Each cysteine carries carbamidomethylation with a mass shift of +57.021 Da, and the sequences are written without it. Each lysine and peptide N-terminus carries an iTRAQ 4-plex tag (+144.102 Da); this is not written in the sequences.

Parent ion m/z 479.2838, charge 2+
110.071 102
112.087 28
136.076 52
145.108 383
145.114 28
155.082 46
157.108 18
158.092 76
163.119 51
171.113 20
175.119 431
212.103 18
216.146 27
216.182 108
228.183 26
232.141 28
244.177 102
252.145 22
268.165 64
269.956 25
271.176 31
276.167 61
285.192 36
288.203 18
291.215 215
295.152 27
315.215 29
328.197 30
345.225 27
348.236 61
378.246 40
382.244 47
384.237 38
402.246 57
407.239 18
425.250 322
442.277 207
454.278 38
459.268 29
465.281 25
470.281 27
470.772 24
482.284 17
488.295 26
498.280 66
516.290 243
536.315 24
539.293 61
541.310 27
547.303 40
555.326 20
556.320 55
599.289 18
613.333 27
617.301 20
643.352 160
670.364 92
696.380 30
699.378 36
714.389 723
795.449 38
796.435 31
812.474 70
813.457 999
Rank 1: VASNPGLR
Estimated probability: 99%
Modifications: only the fixed ones; Precursor error: +0.6 ppm; Matched intensity: 60%; Bond coverage: 7 of 7; Protein: Cyclic GMP-AMP phosphodiesterase SMPDL3A (Smpdl3a, P70158); Protein's organism: Mus musculus
Matched peaks:
Imm-R-NH3: 112.09
cleaved tag: 145.11
PG internal: 155.08
y1-H2O: 157.11
y1-NH3: 158.09
GL internal: 171.11
y1: 175.12
NP internal: 212.10
a1: 216.18
b1: 244.18
PGL internal: 268.17
y2-NH3: 271.18
y2: 288.20
b2: 315.22
y3-NH3: 328.20
y3: 345.23
b3-H2O: 384.24
b3: 402.25
y4-NH3: 425.25
y4: 442.28
parent-H2O^2+: 470.28
parent-NH3^2+: 470.77
a4: 488.30
b4-H2O: 498.28
b4: 516.29
y5-NH3: 539.29
y5: 556.32
y6: 643.35
b6: 670.36
y7-H2O: 696.38
y7: 714.39

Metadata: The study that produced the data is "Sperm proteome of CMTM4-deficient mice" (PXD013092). The sample is from Mus musculus. The sample: material: sperm; itraq mix: Cmtm4 knockout and wild type. Peptides were produced with trypsin as the protease. Spectra from Q Exactive.